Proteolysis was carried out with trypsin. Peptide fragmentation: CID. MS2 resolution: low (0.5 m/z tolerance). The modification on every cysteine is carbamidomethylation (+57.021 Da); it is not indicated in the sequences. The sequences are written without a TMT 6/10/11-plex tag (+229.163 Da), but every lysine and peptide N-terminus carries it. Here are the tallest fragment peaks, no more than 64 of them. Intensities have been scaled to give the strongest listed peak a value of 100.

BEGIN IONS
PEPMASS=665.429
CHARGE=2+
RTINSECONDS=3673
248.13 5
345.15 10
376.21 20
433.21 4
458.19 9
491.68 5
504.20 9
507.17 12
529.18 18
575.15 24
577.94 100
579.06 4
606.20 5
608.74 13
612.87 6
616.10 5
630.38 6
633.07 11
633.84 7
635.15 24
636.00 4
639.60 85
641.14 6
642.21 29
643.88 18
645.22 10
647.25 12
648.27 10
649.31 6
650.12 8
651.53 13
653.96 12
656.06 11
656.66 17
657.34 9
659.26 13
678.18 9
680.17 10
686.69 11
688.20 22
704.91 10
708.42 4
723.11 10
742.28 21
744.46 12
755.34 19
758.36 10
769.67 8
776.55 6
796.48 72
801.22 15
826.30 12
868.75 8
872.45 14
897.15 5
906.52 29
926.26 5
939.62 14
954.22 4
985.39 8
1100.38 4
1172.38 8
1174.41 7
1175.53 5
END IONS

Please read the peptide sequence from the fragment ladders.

In neutral form, the 2+ precursor at m/z 665.429 has a mass of 1328.843 Da.

y ions, from the C-terminus, starting at water plus a proton (19.018):
y1 376.21: +357.19 = K(+229.16)
y2 504.20: +127.99 = Q
y3 575.15: +70.95 = A
y4 688.20: +113.05 = L/I
y5 801.22: +113.02 = L/I
y6 872.45: +71.23 = A
y7 985.39: +112.94 = L/I
End of the y ladder to MH+: 344.46 = D with the terminal +229.16

Beginning at a proton (1.007), read the b ions from the N-terminus:
b2 458.19: +457.18 = maybe D + L/I, or E + V, or M + P, or N + N, after taking off the terminal +229.16; order not shown
b3 529.18: +70.99 = A
b4 642.21: +113.03 = L/I
b5 755.34: +113.13 = L/I
b6 826.30: +70.96 = A
Final b -> MH+ less water: 485.54 = maybe K(+229.16) + Q; order not shown

Sequence matched: DLAIIAQK (theoretical mass 1328.843 Da). Telling L from I takes more than these masses.

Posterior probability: 99%
Assignments: y1 376.21 | y2 504.20 | y3 575.15 | y4 688.20 | y5 801.22 | y6 872.45 | y7 985.39 | b2 458.19 | b3 529.18 | b4 642.21 | b5 755.34 | b6 826.30 | b1 or y4²⁺ 345.15